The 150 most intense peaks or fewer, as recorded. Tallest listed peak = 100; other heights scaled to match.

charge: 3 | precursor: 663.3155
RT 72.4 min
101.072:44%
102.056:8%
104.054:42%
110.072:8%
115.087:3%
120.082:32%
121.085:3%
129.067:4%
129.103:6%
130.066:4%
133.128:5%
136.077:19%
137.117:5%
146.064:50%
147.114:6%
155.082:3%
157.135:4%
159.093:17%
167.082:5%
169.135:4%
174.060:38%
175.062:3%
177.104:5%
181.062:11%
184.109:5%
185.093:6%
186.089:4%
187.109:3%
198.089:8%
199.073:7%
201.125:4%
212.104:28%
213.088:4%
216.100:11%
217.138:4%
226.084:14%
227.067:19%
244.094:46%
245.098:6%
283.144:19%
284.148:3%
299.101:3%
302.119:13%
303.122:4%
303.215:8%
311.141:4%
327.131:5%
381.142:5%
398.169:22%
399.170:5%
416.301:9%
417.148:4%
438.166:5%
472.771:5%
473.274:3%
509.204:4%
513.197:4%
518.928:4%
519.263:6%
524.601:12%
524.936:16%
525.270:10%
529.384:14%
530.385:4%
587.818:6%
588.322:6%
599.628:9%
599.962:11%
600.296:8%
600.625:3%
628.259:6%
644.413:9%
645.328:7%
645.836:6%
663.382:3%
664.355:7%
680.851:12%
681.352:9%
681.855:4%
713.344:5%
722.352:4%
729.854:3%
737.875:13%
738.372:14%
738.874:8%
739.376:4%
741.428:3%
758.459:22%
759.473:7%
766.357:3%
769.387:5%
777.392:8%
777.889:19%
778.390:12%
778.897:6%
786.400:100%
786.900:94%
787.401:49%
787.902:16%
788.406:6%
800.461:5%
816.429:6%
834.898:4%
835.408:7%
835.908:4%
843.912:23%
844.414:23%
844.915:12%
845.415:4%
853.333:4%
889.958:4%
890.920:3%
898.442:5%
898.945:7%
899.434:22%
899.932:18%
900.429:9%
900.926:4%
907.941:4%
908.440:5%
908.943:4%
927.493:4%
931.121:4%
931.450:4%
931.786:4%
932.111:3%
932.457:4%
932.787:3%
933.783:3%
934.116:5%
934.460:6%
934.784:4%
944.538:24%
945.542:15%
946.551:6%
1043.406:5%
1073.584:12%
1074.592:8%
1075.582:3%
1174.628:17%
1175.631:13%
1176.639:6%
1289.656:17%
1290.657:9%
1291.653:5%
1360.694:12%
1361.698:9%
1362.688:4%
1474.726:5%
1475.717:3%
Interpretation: (ac)-MQDPNADTEWNDILRK (99%)
Modified residues: acetylation on the N-terminus | Calculated monoisotopic mass: 1986.9105 Da | Source protein: Phosducin-like protein 3 (PDCL3, Q9H2J4) | Protein positions: 1-16 | Organism: Homo sapiens | Observed mass: 1986.925 Da | Residues the ladder does not order: none
Peak assignments:
  101.072 Q immonium
  102.056 E immonium
  104.054 M immonium
  129.103 y1-18
  146.064 a1
  147.114 y1
  159.093 W immonium
  174.060 b1
  175.062 b1 iso1
  184.109 internal PN-28
  185.093 internal DP-28
  186.089 internal NA
  212.104 internal PN
  213.088 internal DP
  216.100 internal QD-28
  244.094 internal QD
  245.098 internal QD iso1
  283.144 internal PNA
  284.148 internal PNA iso1
  302.119 b2
  303.122 b2 iso1
  303.215 y2
  327.131 internal DPN
  398.169 internal DPNA
  399.170 internal DPNA iso1
  416.301 y3
  417.148 b3
  472.771 y7^2+
  473.274 y7^2+ iso1
  524.601 y13^3+
  524.936 y13^3+ iso1
  525.270 y13^3+ iso2
  529.384 y4
  530.385 y4 iso1
  587.818 y9^2+
  588.322 y9^2+ iso1
  628.259 internal PNADTE
  644.413 y5
  645.328 y10^2+
  680.851 y11^2+
  681.352 y11^2+ iso1
  681.855 y11^2+ iso2
  737.875 y12^2+
  738.372 y12^2+ iso1
  738.874 y12^2+ iso2
  739.376 y12^2+ iso3
  741.428 y6-17
  758.459 y6
  777.392 y13-18^2+
  777.889 y13-17^2+
  778.390 y13-17^2+ iso1
  778.897 y13-17^2+ iso2
  786.400 y13^2+
  786.900 y13^2+ iso1
  787.401 y13^2+ iso2
  787.902 y13^2+ iso3
  843.912 y14^2+
  844.414 y14^2+ iso1
  844.915 y14^2+ iso2
  845.415 y14^2+ iso3
  898.945 y15-18^2+
  899.434 y15-17^2+
  899.932 y15-17^2+ iso1
  900.429 y15-17^2+ iso2
  900.926 y15-17^2+ iso3
  907.941 y15^2+
  908.440 y15^2+ iso1
  908.943 y15^2+ iso2
  944.538 y7
  945.542 y7 iso1
  946.551 y7 iso2
  1073.584 y8
  1074.592 y8 iso1
  1174.628 y9
  1175.631 y9 iso1
  1176.639 y9 iso2
  1289.656 y10
  1290.657 y10 iso1
  1291.653 y10 iso2
  1360.694 y11
  1361.698 y11 iso1
  1474.726 y12
  1475.717 y12 iso1

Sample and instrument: The sample is from Homo sapiens. Proteins were cut into peptides with trypsin. Peptides were fragmented with HCD.